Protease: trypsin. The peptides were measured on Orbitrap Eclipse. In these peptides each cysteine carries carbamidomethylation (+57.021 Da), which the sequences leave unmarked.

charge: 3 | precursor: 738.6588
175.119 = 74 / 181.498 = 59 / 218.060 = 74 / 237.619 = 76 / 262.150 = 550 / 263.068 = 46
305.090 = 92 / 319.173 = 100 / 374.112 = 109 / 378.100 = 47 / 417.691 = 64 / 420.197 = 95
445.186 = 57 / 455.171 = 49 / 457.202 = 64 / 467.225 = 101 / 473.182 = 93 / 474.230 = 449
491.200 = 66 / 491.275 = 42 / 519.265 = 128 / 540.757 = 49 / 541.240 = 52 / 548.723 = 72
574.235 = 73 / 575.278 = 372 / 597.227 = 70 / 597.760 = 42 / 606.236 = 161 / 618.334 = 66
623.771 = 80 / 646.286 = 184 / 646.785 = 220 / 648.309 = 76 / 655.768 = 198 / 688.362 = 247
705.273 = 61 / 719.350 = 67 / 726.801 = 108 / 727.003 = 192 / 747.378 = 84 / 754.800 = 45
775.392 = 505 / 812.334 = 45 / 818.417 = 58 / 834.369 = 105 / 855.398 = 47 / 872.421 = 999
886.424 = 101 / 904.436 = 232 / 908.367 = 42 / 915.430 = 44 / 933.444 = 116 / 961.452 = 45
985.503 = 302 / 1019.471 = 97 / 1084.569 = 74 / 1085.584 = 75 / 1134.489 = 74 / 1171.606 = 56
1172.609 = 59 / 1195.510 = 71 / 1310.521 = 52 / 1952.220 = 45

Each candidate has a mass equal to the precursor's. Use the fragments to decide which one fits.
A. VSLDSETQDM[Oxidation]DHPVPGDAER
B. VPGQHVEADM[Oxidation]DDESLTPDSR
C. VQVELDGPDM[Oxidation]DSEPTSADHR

The answer is B.

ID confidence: 0.99
Peak identities: 175.119 [y1 +R], 262.150 [y2 +S], 474.230 [y4 +PD], 237.619 [y4²⁺], 575.278 [y5 +T], 688.362 [y6 +L], 775.392 [y7 +S], 904.436 [y8 +E], 1019.471 [y9 +D], 1134.489 [y10 +D], 519.265 [b5], 618.334 [b6 +V], 747.378 [b7 +E], 818.417 [b8 +A], 933.444 [b9 +D], 467.225 [b9²⁺], 1195.510 [b11 +M[Oxidation]D], 1310.521 [b12 +D], 655.768 [b12²⁺], 457.202 [y4-NH3], 886.424 [y8-H2O], 908.367 [y16-NH3²⁺], 915.430 [b9-H2O], 754.800 [b14-H2O²⁺], 491.275 [a5], 263.068 [int. DM[Oxidation]], 420.197 [int. PGQH], 648.309 [int. PGQHVE]